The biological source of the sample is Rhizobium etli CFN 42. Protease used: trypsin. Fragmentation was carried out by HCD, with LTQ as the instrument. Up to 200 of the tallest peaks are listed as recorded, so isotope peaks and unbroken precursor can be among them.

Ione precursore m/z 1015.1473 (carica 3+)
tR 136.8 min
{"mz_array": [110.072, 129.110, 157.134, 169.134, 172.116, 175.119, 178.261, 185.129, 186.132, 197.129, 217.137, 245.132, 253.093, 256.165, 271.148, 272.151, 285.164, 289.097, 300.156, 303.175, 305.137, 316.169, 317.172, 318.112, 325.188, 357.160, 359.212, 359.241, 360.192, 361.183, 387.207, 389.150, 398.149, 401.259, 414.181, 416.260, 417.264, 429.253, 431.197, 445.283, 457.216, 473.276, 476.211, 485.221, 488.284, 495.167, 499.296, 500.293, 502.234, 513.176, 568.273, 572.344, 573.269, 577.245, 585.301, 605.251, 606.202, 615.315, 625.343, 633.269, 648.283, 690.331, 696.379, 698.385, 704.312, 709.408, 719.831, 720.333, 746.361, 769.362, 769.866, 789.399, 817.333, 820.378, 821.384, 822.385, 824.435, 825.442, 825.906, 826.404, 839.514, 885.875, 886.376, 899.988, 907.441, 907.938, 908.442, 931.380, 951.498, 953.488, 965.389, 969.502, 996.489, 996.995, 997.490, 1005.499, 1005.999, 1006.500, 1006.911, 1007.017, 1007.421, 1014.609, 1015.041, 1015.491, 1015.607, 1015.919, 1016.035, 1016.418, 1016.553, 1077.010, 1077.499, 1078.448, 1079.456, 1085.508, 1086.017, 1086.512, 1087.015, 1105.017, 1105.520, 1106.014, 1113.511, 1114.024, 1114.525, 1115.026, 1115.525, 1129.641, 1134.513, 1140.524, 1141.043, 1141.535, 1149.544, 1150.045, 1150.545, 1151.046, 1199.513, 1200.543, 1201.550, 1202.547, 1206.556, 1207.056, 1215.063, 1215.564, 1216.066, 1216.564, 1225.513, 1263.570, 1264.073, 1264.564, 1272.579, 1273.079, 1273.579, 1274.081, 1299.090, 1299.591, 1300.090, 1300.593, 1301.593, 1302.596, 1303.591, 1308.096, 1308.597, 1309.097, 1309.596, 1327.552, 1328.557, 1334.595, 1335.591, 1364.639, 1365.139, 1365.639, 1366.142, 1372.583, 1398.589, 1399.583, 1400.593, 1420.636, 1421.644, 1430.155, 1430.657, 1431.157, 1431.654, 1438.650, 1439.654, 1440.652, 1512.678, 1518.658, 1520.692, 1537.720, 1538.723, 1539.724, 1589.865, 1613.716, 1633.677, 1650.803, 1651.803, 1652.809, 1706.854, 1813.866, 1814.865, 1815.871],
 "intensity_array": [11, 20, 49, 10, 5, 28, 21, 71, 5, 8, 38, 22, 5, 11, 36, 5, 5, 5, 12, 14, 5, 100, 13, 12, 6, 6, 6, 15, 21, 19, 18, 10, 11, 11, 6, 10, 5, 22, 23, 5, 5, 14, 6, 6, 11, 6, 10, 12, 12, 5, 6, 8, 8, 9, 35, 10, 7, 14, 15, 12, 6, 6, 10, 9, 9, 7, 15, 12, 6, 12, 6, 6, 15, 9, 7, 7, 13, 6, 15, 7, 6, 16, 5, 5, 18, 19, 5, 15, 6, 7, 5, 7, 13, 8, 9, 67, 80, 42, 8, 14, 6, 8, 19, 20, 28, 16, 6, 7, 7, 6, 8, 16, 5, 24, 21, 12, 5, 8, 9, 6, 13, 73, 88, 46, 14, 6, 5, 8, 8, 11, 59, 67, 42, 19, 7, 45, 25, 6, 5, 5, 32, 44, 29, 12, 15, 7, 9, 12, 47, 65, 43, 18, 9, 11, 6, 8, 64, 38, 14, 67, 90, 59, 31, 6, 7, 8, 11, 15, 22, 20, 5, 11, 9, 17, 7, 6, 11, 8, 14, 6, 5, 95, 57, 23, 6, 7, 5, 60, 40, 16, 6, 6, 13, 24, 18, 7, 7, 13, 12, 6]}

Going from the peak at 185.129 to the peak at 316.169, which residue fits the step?
That is a gap of 131.040, so it matches methionine (M) (residue mass 131.040).

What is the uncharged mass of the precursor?
Applying (m/z − 1.00728) × 3 yields 3042.420 Da.

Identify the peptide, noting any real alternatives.
AIMIADMAGC(cam)PVYIVHTSC(cam)EQAHEAIR 99%

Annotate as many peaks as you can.
y(1) at 175.12, y(3) at 359.24, y(4) at 488.28, y(5) at 625.34, y(6) at 696.38, y(7) at 824.44, y(8) at 953.49, y(9) at 1113.51, y(10) at 1200.54, y(11) at 1301.59, y(12) at 1438.65, y(12)++ at 719.83, y(13) at 1537.72, y(13)++ at 769.36, y(14) at 1650.80, y(14)++ at 825.91, y(15) at 1813.87, y(15)++ at 907.44, y(17)++ at 1005.50, y(18)++ at 1085.51, y(19)++ at 1114.02, y(20)++ at 1149.54, y(21)++ at 1215.06, y(22)++ at 1272.58, y(23)++ at 1308.10, y(24)++ at 1364.64, y(25)++ at 1430.16, b(2) at 185.13, b(3) at 316.17, b(4) at 429.25, b(5) at 500.29, b(6) at 615.32, b(7) at 746.36, y(12)-H2O at 1420.64, y(13)-NH3 at 1520.69, y(17)-H2O++ at 996.49, y(18)-NH3++ at 1077.01, y(19)-H2O++ at 1105.02, y(21)-NH3++ at 1206.56, y(22)-H2O++ at 1263.57, y(23)-H2O++ at 1299.09, b(24)-NH3++ at 1334.60, a(2) at 157.13, a(4) at 401.26, internal-PV-CO at 169.13, internal-PV at 197.13, internal-IM-CO at 217.14, internal-IM at 245.13, internal-AGC(cam) at 289.10, internal-IAD at 300.16, internal-ADM at 318.11, internal-C(cam)PV at 357.16, internal-PVY at 360.19, internal-ADMA at 389.15, internal-GC(cam)PV at 414.18, internal-MIAD at 431.20, internal-PVYI at 473.28, internal-PVYIV at 572.34, internal-PVYIVH at 709.41, imm. H at 110.07, b(2) 13C at 186.13, b(3) 13C at 317.17, y(12)++ 13C at 720.33, y(13)++ 13C at 769.87, y(7) 13C at 825.44, y(14)++ 13C at 826.40, y(15)++ 13C at 907.94, y(15)++ 13C2 at 908.44, y(17)-H2O++ 13C at 997.00, y(17)-H2O++ 13C2 at 997.49, y(17)++ 13C at 1006.00, y(17)++ 13C2 at 1006.50, y(18)++ 13C at 1086.02, y(18)++ 13C2 at 1086.51, y(18)++ 13C3 at 1087.02, y(19)-H2O++ 13C at 1105.52, y(19)-H2O++ 13C2 at 1106.01, y(19)++ 13C at 1114.53, y(19)++ 13C2 at 1115.03, y(19)++ 13C3 at 1115.53, y(20)++ 13C at 1150.05, y(20)++ 13C2 at 1150.55, y(20)++ 13C3 at 1151.05, y(10) 13C at 1201.55, y(10) 13C2 at 1202.55, y(21)-NH3++ 13C at 1207.06, y(21)++ 13C at 1215.56, y(21)++ 13C2 at 1216.07, y(21)++ 13C3 at 1216.56, y(22)-H2O++ 13C at 1264.07, y(22)-H2O++ 13C2 at 1264.56, y(22)++ 13C at 1273.08, y(22)++ 13C2 at 1273.58, y(22)++ 13C3 at 1274.08, y(23)-H2O++ 13C at 1299.59, y(23)-H2O++ 13C2 at 1300.09, y(23)-H2O++ 13C3 at 1300.59, y(11) 13C at 1302.60, y(11) 13C2 at 1303.59, y(23)++ 13C at 1308.60, y(23)++ 13C2 at 1309.10, y(23)++ 13C3 at 1309.60, y(24)++ 13C at 1365.14, y(24)++ 13C2 at 1365.64, y(24)++ 13C3 at 1366.14, y(25)++ 13C at 1430.66, y(25)++ 13C2 at 1431.16, y(25)++ 13C3 at 1431.65, y(12) 13C at 1439.65, y(12) 13C2 at 1440.65, y(13) 13C at 1538.72, y(13) 13C2 at 1539.72, y(14) 13C at 1651.80, y(14) 13C2 at 1652.81, y(15) 13C at 1814.87, y(15) 13C2 at 1815.87

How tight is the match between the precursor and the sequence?
A theoretical m/z of 1015.1467 puts the error at +0.6 ppm.

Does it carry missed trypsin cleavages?
None were missed.